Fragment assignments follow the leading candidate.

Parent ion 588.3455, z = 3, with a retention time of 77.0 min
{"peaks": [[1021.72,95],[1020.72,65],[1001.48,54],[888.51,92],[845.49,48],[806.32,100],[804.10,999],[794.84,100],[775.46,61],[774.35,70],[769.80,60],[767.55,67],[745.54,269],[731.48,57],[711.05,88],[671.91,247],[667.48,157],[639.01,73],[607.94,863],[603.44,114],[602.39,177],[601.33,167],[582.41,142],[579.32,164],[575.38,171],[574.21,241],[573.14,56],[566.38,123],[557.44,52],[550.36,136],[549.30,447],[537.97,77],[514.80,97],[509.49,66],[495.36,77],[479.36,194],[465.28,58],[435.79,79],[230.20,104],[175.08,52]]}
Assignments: y1 = 175.08 | b4 2+ = 479.36 | b5 2+ = 514.80 | y4 = 549.30 | precursor-H2O 3+ = 582.41 | b7 2+ = 607.94 | b8 2+ = 671.91 | y10 2+ = 711.05 | b9 2+ = 745.54 | b10 2+ = 794.84 | y7 = 806.32
First choice: (tmt)-LK(tmt)QEAADQFVR
Confidence in the match: 99%
Modifications: a TMT 6/10/11-plex tag on the N-terminus and a TMT 6/10/11-plex tag on K2
Molecular formula: C73[13C]8H133N19[15N]2O22
Precursor error: +0.2 ppm
Explained intensity: 41%
Backbone bonds with an ion: 7 of 10
Precursor neutral mass: 1762.015 Da
Order taken from the database: K2-E4, A6-D7

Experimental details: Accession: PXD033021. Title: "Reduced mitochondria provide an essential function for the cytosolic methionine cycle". The sample material stems from Paratrimastix pyriformis. Experimental condition: material: cells; tmt channels: differential centrifugation subcellular fractions (LOPIT). Protease: trypsin. Fragmentation: CID; instrument: Orbitrap Fusion. Fragment masses are of low resolution, good to about 0.5 m/z.